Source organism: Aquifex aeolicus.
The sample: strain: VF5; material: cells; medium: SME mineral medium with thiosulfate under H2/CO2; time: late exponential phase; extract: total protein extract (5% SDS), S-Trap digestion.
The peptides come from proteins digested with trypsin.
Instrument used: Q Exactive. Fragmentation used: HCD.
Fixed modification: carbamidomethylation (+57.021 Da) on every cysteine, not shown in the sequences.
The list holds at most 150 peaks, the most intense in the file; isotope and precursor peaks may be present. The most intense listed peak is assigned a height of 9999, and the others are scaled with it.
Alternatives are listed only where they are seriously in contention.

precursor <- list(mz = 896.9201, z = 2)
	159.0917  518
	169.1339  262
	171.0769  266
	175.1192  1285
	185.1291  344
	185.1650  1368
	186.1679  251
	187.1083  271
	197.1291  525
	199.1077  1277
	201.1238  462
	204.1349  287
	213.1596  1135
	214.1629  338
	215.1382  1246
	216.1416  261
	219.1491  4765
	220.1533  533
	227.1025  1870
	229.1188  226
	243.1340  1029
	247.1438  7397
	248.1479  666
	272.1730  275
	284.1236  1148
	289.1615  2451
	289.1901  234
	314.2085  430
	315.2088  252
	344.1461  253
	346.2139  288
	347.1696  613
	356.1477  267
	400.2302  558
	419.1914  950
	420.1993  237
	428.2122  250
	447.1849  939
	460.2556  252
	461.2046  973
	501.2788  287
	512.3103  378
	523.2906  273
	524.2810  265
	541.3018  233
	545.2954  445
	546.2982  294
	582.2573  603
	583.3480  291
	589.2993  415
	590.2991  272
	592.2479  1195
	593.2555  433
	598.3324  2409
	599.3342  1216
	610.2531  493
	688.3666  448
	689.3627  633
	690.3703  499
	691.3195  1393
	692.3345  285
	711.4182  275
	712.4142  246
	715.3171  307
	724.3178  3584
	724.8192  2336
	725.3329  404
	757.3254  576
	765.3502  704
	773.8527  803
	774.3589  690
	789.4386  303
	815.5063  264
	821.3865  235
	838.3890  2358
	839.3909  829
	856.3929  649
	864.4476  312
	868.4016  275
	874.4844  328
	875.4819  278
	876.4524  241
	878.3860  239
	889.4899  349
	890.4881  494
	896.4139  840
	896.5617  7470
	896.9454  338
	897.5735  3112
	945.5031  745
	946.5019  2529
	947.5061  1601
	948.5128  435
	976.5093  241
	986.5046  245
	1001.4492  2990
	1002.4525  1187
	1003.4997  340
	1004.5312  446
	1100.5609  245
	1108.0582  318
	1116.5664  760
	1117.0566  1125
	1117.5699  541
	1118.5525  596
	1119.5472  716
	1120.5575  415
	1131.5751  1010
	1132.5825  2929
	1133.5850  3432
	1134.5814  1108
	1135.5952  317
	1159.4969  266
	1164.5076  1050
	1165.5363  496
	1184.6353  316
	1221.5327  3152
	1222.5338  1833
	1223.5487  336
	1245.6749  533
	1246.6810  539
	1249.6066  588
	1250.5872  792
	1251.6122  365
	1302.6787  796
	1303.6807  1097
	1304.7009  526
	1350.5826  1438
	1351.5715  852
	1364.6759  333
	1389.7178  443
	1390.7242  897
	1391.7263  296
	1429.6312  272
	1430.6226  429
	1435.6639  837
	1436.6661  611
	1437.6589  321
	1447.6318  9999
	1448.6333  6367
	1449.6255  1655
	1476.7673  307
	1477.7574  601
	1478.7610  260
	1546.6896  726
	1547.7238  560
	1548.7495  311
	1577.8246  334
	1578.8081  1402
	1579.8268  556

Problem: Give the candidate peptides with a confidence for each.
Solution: FVVPEGYYFVMGDNR 99%

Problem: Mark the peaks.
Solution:
1447.63  y12
247.14  b2
1448.63  y12 13C
219.15  a2
724.32  y12++
1221.53  y10
1001.45  y8
289.16  y2
838.39  y7
724.82  y12++ 13C
227.10  int. PE
1222.53  y10 13C
1449.63  y12 13C2
1350.58  y11
691.32  y6
175.12  y1
199.11  int. PE-CO
592.25  y5
1002.45  y8 13C
284.12  int. PEG
1164.51  y9
461.20  y4
447.18  int. PEGY
839.39  y7 13C
773.85  y13++
1546.69  y13
765.35  y13-NH3++
774.36  y13++ 13C
248.15  b2 13C
220.15  a2 13C
197.13  int. VP
610.25  int. PEGYY
593.26  y5 13C
1430.62  y12-NH3
715.32  y12-H2O++
346.21  b3
1429.63  y12-H2O
169.13  int. VP-CO

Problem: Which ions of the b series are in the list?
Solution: b2 and b3.